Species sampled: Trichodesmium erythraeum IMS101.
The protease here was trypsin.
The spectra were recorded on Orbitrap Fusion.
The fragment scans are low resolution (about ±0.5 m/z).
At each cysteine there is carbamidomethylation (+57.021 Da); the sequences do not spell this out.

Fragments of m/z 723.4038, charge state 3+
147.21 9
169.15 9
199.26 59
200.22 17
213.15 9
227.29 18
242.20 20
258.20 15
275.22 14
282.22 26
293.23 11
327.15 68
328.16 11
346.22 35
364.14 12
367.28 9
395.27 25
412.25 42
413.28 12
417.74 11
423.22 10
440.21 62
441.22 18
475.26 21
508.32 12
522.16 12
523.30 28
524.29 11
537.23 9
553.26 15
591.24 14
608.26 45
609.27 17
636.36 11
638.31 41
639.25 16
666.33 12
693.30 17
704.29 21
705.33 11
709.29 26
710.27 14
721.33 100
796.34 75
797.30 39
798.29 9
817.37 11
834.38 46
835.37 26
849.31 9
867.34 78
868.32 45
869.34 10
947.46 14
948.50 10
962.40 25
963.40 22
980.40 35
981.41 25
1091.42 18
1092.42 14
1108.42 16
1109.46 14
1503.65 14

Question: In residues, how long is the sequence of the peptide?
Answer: 20 residues in total.

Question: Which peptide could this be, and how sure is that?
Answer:
#1 LIPDNIPALIQLASAYEAQK, high

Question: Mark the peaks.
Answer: a2 199.26, y2 275.22, y3 346.22, y4 475.26, b5 553.26, y5 638.31, y5 isotope 639.25, b6 666.33, y6 709.29, y6 isotope 710.27, b14-H2O 2+ 721.33, y7 796.34, y7 isotope 797.30, b8-NH3 817.37, b8 834.38, b8 isotope 835.37, y8-H2O 849.31, y8 867.34, y8 isotope 868.32, b9 947.46, b9 isotope 948.50, y9 980.40, y9 isotope 981.41, y10 1108.42, y10 isotope 1109.46